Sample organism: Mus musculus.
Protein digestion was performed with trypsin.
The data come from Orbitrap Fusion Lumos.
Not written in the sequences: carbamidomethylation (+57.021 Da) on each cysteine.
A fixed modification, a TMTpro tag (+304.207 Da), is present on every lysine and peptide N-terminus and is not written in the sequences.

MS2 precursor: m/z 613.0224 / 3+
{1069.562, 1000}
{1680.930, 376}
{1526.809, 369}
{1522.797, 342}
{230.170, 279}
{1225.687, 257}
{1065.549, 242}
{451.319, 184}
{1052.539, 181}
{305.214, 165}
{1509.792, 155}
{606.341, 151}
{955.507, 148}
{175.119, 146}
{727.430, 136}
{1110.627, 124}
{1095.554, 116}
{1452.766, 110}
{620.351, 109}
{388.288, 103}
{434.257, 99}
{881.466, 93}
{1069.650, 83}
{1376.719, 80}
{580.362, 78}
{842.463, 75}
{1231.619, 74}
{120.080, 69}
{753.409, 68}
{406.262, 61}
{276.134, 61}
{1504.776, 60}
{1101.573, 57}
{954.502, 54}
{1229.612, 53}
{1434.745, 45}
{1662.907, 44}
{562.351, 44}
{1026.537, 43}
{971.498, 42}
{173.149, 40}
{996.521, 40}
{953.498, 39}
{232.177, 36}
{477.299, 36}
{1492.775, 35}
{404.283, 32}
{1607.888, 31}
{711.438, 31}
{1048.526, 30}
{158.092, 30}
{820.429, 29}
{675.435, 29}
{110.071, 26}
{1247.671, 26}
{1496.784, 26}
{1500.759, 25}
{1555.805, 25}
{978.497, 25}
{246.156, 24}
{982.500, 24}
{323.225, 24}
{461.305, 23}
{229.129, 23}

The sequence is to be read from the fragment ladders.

The precursor m/z of 613.0224 at charge 3+ translates to a neutral mass of 1836.045 Da.

The y-ion series, read from the C-terminus, with a start of 19.018 (water plus a proton):
y1 451.319: +432.301 = K(+304.21)
y2 580.362: +129.043 = E
y3 727.430: +147.068 = F
y4 842.463: +115.033 = D
y5 971.498: +129.035 = E
Step from the final y ion to the whole peptide (MH+): 865.55 = a gap that may be E + K(+304.21), after taking off the terminal +304.21 (this step gives no order)

From the N-terminus, the b series, with one proton (1.007) as its origin:
b1 434.257: +433.250 = E with the terminal +304.21
b? 1110.627: +676.370 = a stretch of undetermined residues
Last b ion to whole peptide (MH+, less water): 708.42 = a stretch of undetermined residues

Across the two ladders, b 434.257 to the complement of y 971.498: 432.30 = K(+304.21)

The match is EKEDFEK (calculated mass 1836.045 Da).

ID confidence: confident, 99%
Peak assignments:
| m/z | ion |
|---|---|
| 120.08 | imm(F) |
| 305.21 | cleaved tag |
| 406.26 | a1 |
| 434.26 | b1 |
| 451.32 | y1 |
| 562.35 | y2-H2O |
| 580.36 | y2 |
| 620.35 | b5-H2O(2+) |
| 727.43 | y3 |
| 842.46 | y4 |
| 953.50 | y5-H2O |
| 971.50 | y5 |
| 1110.63 | b4 |
Likely co-fragmented peptide: TAEFQVAR/2 at m/z 613.35, with y1 175.12, y2 246.16, b2 477.30, b3 606.34, b4 753.41, y7 820.43, b5 881.47